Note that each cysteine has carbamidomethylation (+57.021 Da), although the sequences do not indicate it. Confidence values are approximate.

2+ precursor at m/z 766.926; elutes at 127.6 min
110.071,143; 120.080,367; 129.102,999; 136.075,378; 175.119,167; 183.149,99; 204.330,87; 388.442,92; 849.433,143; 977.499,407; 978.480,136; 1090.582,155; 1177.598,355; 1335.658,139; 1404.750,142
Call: KVQSLQDEVAFLR - 99%
Share of listed intensity explained: 46%
Peak annotations:
y8	977.499
immonium F	120.080
y10	1177.598
y1	175.119
y9	1090.582
y7	849.433
y12	1404.750

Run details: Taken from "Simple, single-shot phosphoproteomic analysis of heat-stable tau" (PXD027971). Organisms in this study: Macaca mulatta and Rattus norvegicus. Experimental condition: material: dorsolateral prefrontal cortex; time: 28.6 years of age; age group: aged; extract: heat-stable fraction, total lysate (unenriched). Proteins were proteolysed with trypsin. Analysis was carried out on Q Exactive.